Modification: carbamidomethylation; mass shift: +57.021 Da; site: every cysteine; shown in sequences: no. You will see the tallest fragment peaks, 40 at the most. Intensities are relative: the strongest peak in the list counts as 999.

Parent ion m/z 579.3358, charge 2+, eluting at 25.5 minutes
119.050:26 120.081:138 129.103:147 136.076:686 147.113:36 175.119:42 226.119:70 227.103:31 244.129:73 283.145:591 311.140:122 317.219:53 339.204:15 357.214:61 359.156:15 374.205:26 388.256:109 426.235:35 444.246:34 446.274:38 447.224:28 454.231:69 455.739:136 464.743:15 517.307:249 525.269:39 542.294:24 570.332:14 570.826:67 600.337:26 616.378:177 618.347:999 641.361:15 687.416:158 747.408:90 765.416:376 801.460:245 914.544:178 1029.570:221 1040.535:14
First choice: KDINAVAASLR - firm, 99%
Molecular formula: C49H88N16O16; Precursor mass error: +0.5 ppm; Cleavages seen: 8 of 10; Protein: eIF5-mimic protein 2 (BZW1, Q7L1Q6); Residues: 197-207; Precursor neutral mass: 1156.657 Da
Peaks accounted for: y1 = 175.119, b2-H2O = 226.119, b2-NH3 = 227.103, b2 = 244.129, b3-H2O = 339.204, b3 = 357.214, y4 = 446.274, b4-NH3 = 454.231, y5 = 517.307, b5-NH3 = 525.269, b5 = 542.294, precursor-H2O(2+) = 570.332, precursor-NH3(2+) = 570.826, y6 = 616.378, b6 = 641.361, y7 = 687.416, y8 = 801.460, y9 = 914.544, y10 = 1029.570

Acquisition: The sample was sourced from Homo sapiens. The data were collected using HCD fragmentation.